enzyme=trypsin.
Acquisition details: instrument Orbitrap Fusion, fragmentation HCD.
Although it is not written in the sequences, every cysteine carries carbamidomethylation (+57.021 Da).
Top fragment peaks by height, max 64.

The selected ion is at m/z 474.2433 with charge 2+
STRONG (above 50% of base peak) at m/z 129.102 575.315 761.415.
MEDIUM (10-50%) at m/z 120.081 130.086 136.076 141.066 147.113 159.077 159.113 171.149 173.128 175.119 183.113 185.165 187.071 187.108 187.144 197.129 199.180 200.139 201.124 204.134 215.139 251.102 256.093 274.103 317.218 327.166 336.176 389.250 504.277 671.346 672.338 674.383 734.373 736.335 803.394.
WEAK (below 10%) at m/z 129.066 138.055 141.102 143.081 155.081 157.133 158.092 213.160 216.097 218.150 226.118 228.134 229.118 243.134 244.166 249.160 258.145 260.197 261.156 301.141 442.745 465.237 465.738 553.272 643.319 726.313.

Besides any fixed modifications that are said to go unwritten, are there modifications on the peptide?
The answer is no.

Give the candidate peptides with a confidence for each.
GESVADTIR
Estimated confidence: 0.99

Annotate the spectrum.
575.315 y5
761.415 y7
159.077 a2
175.119 y1
187.071 b2
674.383 y6
389.250 y3
256.093 b3-H2O
504.277 y4
274.103 b3
465.738 precursor-H2O²⁺ iso1
258.145 int. SVA
158.092 y1-NH3
465.237 precursor-H2O²⁺

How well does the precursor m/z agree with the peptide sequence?
The expected m/z is 474.2433, making the error +0.1 ppm.

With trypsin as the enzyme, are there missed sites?
It has none.

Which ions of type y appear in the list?
y1, y3, y4, y5, y6 and y7.